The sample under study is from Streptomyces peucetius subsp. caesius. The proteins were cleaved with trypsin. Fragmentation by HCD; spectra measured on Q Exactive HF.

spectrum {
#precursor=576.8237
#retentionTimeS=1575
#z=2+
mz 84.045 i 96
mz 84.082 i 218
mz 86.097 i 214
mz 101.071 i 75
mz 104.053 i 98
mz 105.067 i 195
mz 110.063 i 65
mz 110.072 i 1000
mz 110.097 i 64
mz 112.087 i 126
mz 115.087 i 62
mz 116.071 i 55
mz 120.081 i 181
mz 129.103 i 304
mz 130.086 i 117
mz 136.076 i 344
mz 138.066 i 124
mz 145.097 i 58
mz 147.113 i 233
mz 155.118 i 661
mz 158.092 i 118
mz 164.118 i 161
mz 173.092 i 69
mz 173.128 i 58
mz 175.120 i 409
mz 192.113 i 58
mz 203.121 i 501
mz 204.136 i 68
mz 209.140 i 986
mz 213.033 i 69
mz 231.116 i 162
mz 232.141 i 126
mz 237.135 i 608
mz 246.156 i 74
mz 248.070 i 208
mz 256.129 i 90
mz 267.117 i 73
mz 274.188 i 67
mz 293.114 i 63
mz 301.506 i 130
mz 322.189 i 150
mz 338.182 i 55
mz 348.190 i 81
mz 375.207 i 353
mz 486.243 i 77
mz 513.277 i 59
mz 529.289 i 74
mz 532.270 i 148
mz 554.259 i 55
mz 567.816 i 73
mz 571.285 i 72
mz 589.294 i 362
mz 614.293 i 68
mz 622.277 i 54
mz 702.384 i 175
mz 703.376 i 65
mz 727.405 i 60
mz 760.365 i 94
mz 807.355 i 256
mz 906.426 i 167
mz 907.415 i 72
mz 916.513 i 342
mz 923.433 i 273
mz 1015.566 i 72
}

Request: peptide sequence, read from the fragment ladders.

In neutral form, the 2+ precursor at m/z 576.8237 has a mass of 1151.633 Da.

y ions, from the C-terminus, starting at water plus a proton (19.018):
y1 147.113: +128.095 = K
y2 204.136: +57.023 = G
y4 348.190: +144.054 = possibly G + S
y6 532.270: +184.080 = possibly P + S
y7 589.294: +57.024 = G
y8 702.384: +113.090 = L/I
y10 916.513: +214.129 = possibly L/I + T
y11 1015.566: +99.053 = V
From the end of the y ladder to the whole peptide (MH+): 137.07 = H

b ions, from the N-terminus, starting at a proton (1.007):
b2 237.135: +236.128 = possibly H + V
b3 338.182: +101.047 = T

Across the two ladders, b 338.182 to the complement of y 702.384: 113.08 = L/I

That gives HVTLLG[184.080 Da][144.054 Da]GK; these steps do not settle the rest. Any L could be I.

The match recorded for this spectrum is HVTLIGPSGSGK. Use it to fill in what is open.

184.080 Da is PS, whose residues add up to 184.085.
144.054 Da is GS, whose residues add up to 144.053.
Whole peptide: calculated 1151.630 Da, measured 1151.633.

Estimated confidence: 0.99
Assigned peaks: [(84.082, "Imm-K-NH3"), (86.097, "Imm-L/I"), (110.072, "Imm-H"), (129.103, "y1-H2O"), (130.086, "y1-NH3"), (147.113, "y1"), (204.136, "y2"), (209.140, "a2"), (237.135, "b2"), (338.182, "b3"), (348.190, "y4"), (532.270, "y6"), (567.816, "precursor-H2O²⁺"), (571.285, "y7-H2O"), (589.294, "y7"), (702.384, "y8"), (916.513, "y10"), (1015.566, "y11")]